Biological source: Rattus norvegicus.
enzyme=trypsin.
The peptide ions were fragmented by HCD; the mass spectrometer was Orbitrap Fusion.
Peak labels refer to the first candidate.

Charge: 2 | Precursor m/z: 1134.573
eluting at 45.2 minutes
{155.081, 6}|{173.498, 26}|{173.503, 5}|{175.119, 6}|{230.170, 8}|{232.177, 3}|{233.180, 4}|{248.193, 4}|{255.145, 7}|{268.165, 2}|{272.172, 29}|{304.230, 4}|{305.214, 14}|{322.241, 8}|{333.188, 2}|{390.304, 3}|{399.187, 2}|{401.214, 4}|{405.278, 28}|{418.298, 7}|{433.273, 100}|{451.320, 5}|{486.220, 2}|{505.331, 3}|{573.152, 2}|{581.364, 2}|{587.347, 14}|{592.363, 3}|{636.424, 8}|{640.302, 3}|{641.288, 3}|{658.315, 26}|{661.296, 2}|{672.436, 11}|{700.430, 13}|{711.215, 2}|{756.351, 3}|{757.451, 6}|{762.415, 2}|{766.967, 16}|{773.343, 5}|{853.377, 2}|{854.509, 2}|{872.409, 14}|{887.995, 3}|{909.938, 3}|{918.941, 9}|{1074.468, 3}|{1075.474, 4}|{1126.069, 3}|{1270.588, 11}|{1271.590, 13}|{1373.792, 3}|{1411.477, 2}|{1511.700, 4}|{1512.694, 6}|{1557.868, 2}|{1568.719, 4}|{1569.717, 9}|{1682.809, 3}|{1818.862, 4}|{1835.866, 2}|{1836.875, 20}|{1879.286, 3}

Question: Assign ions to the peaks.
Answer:
155.081	PG internal
175.119	y1
255.145	y2-NH3
268.165	PGI internal
272.172	y2
305.214	intact tag
399.187	PVSD internal
401.214	y3
405.278	a1
433.273	b1
587.347	b3
640.302	y5-H2O
641.288	y5-NH3
658.315	y5
672.436	a4
700.430	b4
756.351	y14++
757.451	b5
773.343	y6
854.509	b6
872.409	y7
1074.468	y9
1126.069	prec-NH3++
1270.588	y11
1271.590	y11 13C
1511.700	y14
1512.694	y14 13C
1568.719	y15
1818.862	y18-NH3
1835.866	y18

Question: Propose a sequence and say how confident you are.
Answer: (+304.21)-QPGIGPGSPVSDVDQEEPR - 99%